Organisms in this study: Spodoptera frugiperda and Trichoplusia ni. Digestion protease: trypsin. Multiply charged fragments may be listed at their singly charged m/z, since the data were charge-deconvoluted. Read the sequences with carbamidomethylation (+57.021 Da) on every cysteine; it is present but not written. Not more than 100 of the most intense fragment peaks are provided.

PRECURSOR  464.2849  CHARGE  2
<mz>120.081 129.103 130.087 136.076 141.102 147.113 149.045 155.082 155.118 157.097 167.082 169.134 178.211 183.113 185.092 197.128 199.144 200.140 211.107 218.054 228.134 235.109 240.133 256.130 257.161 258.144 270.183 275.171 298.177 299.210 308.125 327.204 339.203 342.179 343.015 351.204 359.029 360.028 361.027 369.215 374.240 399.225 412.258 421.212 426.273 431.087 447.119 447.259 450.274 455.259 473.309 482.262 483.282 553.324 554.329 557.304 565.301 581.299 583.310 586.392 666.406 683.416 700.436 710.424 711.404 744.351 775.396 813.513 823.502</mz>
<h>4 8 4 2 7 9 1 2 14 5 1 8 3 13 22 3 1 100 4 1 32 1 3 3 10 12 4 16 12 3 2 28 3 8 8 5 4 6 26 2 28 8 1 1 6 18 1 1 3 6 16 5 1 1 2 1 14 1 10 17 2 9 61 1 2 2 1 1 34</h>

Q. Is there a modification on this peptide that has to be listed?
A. None.

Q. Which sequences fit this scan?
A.
1. NINLVVQK (firm, 99%)

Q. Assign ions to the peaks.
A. 147.113 (y1); 275.171 (y2); 374.240 (y3); 473.309 (y4); 586.392 (y5); 700.436 (y6); 813.513 (y7); 228.134 (b2); 342.179 (b3); 455.259 (b4); 554.329 (b5); 129.103 (y1-H2O); 130.087 (y1-NH3); 257.161 (y2-H2O); 258.144 (y2-NH3); 683.416 (y6-NH3); 211.107 (b2-NH3); 200.140 (a2); 199.144 (internal VV); 327.204 (internal NLV); 426.273 (internal NLVV)

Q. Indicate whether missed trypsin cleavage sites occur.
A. Zero.

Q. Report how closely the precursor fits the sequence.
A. Computed m/z 464.2847, giving +0.4 ppm error.

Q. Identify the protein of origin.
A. AP complex subunit beta (LOC118274629, A0A9R0DTC6, Spodoptera frugiperda), residues 315 to 322; the same sequence is also encoded elsewhere (other genes: 2).